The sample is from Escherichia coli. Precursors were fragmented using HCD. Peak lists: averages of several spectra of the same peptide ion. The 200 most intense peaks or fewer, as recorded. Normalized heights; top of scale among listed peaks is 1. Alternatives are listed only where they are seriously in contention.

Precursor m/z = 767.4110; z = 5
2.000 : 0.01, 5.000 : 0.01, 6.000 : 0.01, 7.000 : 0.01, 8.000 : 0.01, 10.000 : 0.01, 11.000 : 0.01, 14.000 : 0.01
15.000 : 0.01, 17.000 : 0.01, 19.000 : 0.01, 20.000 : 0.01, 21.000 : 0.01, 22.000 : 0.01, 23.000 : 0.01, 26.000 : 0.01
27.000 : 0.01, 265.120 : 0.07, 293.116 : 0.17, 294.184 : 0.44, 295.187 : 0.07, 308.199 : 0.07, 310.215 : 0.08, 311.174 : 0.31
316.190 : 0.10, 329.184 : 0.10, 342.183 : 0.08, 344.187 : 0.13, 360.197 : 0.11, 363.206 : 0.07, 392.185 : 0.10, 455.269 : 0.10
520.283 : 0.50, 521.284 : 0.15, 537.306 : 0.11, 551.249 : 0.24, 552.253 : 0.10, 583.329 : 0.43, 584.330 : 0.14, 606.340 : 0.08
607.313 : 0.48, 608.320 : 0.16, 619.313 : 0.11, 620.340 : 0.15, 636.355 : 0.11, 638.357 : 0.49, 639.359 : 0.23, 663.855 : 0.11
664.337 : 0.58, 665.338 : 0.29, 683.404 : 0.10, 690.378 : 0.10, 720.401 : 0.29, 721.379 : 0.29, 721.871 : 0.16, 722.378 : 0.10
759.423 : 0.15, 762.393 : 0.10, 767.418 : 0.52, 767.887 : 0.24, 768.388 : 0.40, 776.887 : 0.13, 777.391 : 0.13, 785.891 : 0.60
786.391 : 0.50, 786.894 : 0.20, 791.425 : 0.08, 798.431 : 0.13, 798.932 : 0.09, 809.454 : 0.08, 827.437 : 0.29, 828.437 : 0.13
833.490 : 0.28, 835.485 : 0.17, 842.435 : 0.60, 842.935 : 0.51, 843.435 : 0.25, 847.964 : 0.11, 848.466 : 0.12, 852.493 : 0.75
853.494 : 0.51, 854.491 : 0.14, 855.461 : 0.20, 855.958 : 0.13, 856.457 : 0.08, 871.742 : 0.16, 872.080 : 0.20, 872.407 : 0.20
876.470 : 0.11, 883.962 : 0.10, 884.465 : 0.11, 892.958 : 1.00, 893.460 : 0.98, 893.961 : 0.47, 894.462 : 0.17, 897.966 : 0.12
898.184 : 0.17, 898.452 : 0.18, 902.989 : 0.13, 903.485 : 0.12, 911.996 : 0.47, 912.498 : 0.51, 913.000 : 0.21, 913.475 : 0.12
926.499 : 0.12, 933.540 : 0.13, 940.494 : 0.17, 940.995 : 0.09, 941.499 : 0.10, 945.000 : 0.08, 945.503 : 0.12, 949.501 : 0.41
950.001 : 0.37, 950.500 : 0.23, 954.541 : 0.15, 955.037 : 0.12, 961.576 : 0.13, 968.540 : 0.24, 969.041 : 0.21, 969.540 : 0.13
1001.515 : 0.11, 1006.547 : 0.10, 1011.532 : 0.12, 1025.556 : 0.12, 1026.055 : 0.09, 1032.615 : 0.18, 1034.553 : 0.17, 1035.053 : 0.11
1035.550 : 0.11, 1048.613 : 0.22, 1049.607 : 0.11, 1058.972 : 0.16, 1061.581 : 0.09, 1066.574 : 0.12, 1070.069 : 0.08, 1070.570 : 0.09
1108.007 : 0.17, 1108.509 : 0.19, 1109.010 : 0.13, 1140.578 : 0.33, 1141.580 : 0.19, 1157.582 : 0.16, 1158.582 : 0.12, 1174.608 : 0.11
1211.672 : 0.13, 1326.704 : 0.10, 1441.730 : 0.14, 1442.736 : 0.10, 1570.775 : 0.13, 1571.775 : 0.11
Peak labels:
294.184 → y2 +FK
520.283 → y4 +PE
607.313 → y5 +S
720.401 → y6 +L
833.490 → y7 +L
961.576 → y8 +K
1048.613 → y9 +S
1211.672 → y10 +Y
606.340 → y10 2+
1326.704 → y11 +D
663.855 → y11 2+
1441.730 → y12 +D
1570.775 → y13 +E
785.891 → y13 2+
842.435 → y14 2+ +L
892.958 → y15 2+ +T
949.501 → y16 2+ +L
1034.553 → y18 2+ +GL
1070.069 → y19 2+ +A
619.313 → b6
940.494 → b9 +LAH
1011.532 → b10 +A
1140.578 → b11 +E
847.964 → b16 2+
911.996 → b18 2+ +AG
968.540 → b19 2+ +L
776.887 → y13-H2O 2+
1025.556 → y18-H2O 2+
902.989 → b18-H2O 2+
912.498 → a9
767.418 → precursor 5+
265.120 → int. YE-CO
293.116 → int. YE
311.174 → int. AEK-H2O
329.184 → int. AEK
344.187 → int. TLE
392.185 → int. YEV
295.187 → y2 isotope
521.284 → y4 isotope
608.320 → y5 isotope
777.391 → y13-H2O 2+ isotope
786.391 → y13 2+ isotope
786.894 → y13 2+ 2nd isotope
842.935 → y14 2+ isotope
843.435 → y14 2+ 2nd isotope
848.466 → b16 2+ isotope
893.460 → y15 2+ isotope
893.961 → y15 2+ 2nd isotope
894.462 → y15 2+ 3rd isotope
903.485 → b18-H2O 2+ isotope
941.499 → b9 isotope
950.001 → y16 2+ isotope
950.500 → y16 2+ 2nd isotope
969.041 → b19 2+ isotope
969.540 → b19 2+ 2nd isotope
1026.055 → y18-H2O 2+ isotope
1035.053 → y18 2+ isotope
1035.550 → y18 2+ 2nd isotope
1049.607 → y9 isotope
1070.570 → y19 2+ isotope
1141.580 → b11 isotope
1442.736 → y12 isotope
1571.775 → y13 isotope
Match: GGIYEVLAHAEKLALEAGLLTLEDDYSKLLSPEFK 99%
Molecular formula: C176H278N40O55 | Intensity explained: 56%